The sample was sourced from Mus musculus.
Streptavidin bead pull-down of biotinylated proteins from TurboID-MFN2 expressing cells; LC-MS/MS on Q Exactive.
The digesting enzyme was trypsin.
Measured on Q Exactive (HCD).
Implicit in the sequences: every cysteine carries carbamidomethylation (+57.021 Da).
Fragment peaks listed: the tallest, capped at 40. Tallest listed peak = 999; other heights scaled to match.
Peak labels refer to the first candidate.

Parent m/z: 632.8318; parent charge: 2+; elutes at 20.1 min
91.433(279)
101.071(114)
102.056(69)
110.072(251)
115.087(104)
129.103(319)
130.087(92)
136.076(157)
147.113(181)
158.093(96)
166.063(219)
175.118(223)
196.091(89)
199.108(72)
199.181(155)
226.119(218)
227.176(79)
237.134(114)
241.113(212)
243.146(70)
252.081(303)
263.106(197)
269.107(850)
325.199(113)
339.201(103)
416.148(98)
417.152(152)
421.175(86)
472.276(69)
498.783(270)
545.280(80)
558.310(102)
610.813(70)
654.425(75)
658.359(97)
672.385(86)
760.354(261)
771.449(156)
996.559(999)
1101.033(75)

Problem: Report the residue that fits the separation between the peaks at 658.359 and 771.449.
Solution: gap=113.090; residue=leucine or isoleucine (L/I); residue mass=113.084

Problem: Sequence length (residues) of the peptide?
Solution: Number of residues: 10.

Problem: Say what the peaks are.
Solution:
101.071 imm(Q)
110.072 imm(H)
158.093 y1-NH3
175.118 y1
199.181 internal II-CO
226.119 internal PQ
227.176 internal II
241.113 a2
269.107 b2
339.201 internal PQI
498.783 y8(2+)
545.280 y4
658.359 y5
771.449 y6
996.559 y8

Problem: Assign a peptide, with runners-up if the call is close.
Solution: MHPQIIQQNR
How sure: very strong

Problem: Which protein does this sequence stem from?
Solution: RNA exonuclease 4 (Rexo4, Q6PAQ4), residues 110 to 119.